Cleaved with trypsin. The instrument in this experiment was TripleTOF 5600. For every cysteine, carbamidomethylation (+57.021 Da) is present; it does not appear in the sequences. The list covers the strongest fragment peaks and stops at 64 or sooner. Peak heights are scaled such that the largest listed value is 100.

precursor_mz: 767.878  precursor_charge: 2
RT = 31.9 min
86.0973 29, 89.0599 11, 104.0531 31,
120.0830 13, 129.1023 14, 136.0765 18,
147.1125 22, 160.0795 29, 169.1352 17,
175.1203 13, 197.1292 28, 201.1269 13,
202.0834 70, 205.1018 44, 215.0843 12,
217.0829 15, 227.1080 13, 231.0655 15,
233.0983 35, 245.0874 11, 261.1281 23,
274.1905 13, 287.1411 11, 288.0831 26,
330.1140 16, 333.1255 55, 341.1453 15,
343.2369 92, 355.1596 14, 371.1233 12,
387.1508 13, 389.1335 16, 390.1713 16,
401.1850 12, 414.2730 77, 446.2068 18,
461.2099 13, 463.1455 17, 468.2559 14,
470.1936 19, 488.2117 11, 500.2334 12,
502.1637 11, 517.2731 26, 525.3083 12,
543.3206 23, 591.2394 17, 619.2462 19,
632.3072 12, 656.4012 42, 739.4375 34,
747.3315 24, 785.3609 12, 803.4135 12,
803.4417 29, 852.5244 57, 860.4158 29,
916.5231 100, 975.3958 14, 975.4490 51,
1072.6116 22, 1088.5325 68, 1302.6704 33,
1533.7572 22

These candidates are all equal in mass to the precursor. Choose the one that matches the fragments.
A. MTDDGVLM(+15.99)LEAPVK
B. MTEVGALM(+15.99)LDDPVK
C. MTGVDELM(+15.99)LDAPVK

MTDDGVLM(+15.99)LEAPVK, labeled A.

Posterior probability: 99%
Assignments: 86.10 -> Imm-L/I | 104.05 -> Imm-M | 129.10 -> y1-H2O | 147.11 -> y1 | 169.14 -> PV-CO internal | 197.13 -> PV internal | 205.10 -> a2 | 215.08 -> b2-H2O | 217.08 -> TD internal | 231.07 -> DD internal | 233.10 -> b2 | 261.13 -> LM(+15.99) internal | 288.08 -> DDG internal | 330.11 -> b3-H2O | 343.24 -> y3 | 387.15 -> DDGV internal | 389.13 -> TDDG internal | 390.17 -> M(+15.99)LE internal | 414.27 -> y4 | 461.21 -> M(+15.99)LEA internal | 463.15 -> b4 | 502.16 -> b5-H2O | 525.31 -> y5-H2O | 543.32 -> y5 | 591.24 -> a6 | 619.25 -> b6 | 656.40 -> y6 | 739.44 -> y7-CH4SO | 803.44 -> y7 | 852.52 -> y8-CH4SO | 916.52 -> y8 | 1072.61 -> y10 | 1302.67 -> y12
Another precursor seems to contribute: SNMIIDLDDNEVR (2+), giving 175.12 -> y1 | 202.08 -> b2 | 274.19 -> y2 | 333.13 -> b3 | 446.21 -> b4 | 517.27 -> y4 | 632.31 -> y5 | 747.33 -> y6 | 860.42 -> y7 | 975.45 -> y8 | 1088.53 -> y9